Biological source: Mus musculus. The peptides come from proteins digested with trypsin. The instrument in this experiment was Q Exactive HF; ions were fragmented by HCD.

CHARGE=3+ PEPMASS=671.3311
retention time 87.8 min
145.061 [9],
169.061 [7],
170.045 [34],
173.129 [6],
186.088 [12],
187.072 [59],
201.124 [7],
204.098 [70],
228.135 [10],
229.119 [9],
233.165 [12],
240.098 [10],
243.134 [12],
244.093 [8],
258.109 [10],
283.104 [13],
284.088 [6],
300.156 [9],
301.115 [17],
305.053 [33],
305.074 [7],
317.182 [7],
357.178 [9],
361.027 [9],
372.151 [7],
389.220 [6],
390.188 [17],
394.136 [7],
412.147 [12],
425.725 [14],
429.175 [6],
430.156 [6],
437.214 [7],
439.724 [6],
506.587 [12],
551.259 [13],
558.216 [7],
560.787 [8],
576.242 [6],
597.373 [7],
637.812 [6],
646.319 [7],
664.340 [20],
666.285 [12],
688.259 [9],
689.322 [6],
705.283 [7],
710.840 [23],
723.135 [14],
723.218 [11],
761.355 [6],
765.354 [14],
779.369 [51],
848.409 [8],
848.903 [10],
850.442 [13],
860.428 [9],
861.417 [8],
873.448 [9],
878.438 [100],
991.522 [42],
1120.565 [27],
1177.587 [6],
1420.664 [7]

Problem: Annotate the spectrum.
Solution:
186.09  y2-H2O
187.07  y2-NH3
201.12  int(ID-CO)
204.10  y2
228.14  int(NI)
229.12  int(ID)
240.10  int(EQ-H2O)
243.13  int(LE)
244.09  int(NE)
258.11  int(EQ)
283.10  int(EGN-H2O)
300.16  b3
301.12  int(EGN)
317.18  y3
372.15  int(NEQ)
389.22  int(QFI)
390.19  b7++
429.18  int(GNEQ)
430.16  int(EGNE)
437.21  b4
439.72  b8++
551.26  b5
560.79  b10++
646.32  b12++
664.34  b6
710.84  b13++
761.36  b7-H2O
779.37  b7
848.41  b15++
848.90  b15++ isotope
850.44  a8
860.43  b8-H2O
861.42  b8-NH3
878.44  b8
991.52  b9
1120.57  b10
1177.59  b11
1420.66  b13

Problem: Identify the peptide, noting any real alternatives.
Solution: LGEHNIDVLEGNEQFINA (confident, 99%)

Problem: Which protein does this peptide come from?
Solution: Trypsin (P00761, Sus scrofa), residues 58 to 75.

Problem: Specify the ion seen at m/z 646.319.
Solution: mz=646.319; ion=b12++; description=the first 12 residues (LGEHNIDVLEGN), charge 2+

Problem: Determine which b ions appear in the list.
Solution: b3, b4, b5, b6, b7, b8, b9, b10, b11, b12, b13 and b15.

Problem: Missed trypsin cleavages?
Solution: Missed cleavages: none.